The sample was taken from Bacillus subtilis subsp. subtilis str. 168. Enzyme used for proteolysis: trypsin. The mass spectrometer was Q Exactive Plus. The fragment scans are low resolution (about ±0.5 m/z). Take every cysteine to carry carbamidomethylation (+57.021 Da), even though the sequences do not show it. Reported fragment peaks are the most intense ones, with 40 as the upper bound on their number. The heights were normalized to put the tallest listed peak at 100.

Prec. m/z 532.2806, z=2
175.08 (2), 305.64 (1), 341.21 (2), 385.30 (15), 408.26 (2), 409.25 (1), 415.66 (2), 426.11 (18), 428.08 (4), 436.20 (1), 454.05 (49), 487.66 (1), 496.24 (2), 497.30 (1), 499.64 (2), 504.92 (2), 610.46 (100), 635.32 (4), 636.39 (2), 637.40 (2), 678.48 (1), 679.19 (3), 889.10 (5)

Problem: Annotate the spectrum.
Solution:
y_1+ 175.08
y_3+ 385.30
y_5+ 610.46
b_4+ 454.05
b_6+ 679.19
y_4-NH3+ 496.24
a_4+ 426.11
y_4-NH3+ 13C 497.30

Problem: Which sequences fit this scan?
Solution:
- [Gln->pyro-Glu]-QNDIPQPIR (secure, 98%)

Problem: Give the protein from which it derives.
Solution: Oxalate decarboxylase OxdC (oxdC, O34714), residues 4 to 12.

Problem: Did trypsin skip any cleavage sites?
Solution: No missed sites.